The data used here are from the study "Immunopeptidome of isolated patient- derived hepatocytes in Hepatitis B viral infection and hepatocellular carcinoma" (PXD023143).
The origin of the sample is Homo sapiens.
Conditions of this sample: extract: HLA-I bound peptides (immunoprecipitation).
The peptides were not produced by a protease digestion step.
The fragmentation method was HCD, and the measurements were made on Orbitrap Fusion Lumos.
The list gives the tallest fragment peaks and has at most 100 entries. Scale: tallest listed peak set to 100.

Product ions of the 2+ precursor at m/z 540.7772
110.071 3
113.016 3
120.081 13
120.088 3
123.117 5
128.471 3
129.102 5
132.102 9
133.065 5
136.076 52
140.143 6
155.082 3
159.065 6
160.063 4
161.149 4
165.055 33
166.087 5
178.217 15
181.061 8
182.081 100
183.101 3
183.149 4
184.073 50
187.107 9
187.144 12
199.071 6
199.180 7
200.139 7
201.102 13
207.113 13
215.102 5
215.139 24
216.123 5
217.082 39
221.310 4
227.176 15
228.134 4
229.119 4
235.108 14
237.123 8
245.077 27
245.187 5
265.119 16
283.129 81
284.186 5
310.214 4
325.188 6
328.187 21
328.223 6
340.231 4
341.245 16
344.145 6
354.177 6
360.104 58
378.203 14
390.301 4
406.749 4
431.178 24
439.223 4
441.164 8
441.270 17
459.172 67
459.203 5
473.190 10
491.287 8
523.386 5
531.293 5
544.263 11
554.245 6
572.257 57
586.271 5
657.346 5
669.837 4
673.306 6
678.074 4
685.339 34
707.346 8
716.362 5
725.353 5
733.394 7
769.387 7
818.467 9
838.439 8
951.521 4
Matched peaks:
y1 +Y	182.081
y2 +T	283.129
b2 +DE	245.077
b3 +D	360.104
b4 +V	459.172
b5 +I	572.257
b6 +I	685.339
y2-H2O	265.119
y3-H2O	378.203
y4-H2O	491.287
y7-H2O	818.467
b4-H2O	441.164
b5-H2O	554.245
a2	217.082
a4	431.178
a5	544.263
a6	657.346
internal-DV-CO	187.107
internal-LT-CO	187.144
internal-II-CO	199.180
internal-DV	215.102
internal-LT	215.139
internal-II	227.176
internal-ILT-H2O	310.214
internal-DVI	328.187
internal-ILT	328.223
internal-EDV	344.145
internal-DVII	441.270
imm. Y	136.076
Rank 1: DEDVIILTY
Confidence in the match: 99%
Explained intensity: 64%
Bonds covered: 7 of 8
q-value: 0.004
From protein: Sulfotransferase 2A1 (SULT2A1, Q06520)
Location: 34-42
Organism: Homo sapiens
Order taken from the database: D1-E2